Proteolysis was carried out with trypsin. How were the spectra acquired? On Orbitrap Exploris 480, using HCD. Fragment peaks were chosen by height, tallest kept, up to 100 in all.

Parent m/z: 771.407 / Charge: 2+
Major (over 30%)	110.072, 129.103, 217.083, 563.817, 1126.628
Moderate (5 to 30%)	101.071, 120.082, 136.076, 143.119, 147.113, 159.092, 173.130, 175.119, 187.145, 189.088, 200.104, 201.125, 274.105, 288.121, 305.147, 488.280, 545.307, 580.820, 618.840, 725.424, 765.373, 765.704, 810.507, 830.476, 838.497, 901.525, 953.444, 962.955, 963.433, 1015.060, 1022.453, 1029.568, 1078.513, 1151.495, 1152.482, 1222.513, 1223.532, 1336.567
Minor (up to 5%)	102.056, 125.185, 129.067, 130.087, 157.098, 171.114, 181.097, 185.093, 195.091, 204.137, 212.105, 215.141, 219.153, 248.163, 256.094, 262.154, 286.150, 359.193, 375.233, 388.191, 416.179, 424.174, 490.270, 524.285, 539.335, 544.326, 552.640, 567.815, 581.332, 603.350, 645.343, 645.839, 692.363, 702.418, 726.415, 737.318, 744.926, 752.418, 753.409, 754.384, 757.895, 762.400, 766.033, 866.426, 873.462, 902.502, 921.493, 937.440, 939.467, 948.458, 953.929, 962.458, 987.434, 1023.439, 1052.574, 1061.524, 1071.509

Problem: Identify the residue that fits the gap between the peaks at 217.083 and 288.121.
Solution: It works out to 71.038, which fits alanine (A) (residue mass 71.037).

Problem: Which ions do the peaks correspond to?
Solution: 101.071 -> Imm-Q; 102.056 -> Imm-E; 175.119 -> y1; 189.088 -> a2; 200.104 -> int GAA; 217.083 -> b2; 262.154 -> y2; 288.121 -> b3; 375.233 -> y3; 416.179 -> b4; 490.270 -> y4; 524.285 -> int PGAAQV; 563.817 -> y11^2+; 603.350 -> y5; 618.840 -> y12-H2O^2+; 702.418 -> y6; 762.400 -> prec-H2O^2+; 830.476 -> y7; 901.525 -> y8; 939.467 -> b10; 1029.568 -> y10; 1126.628 -> y11

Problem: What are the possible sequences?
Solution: SEAQPGAAQVLDISR
Match confidence: 99%

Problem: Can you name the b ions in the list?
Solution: b2, b3, b4 and b10.

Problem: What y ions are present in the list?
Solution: y1, y2, y3, y4, y5, y6, y7, y8, y10 and y11.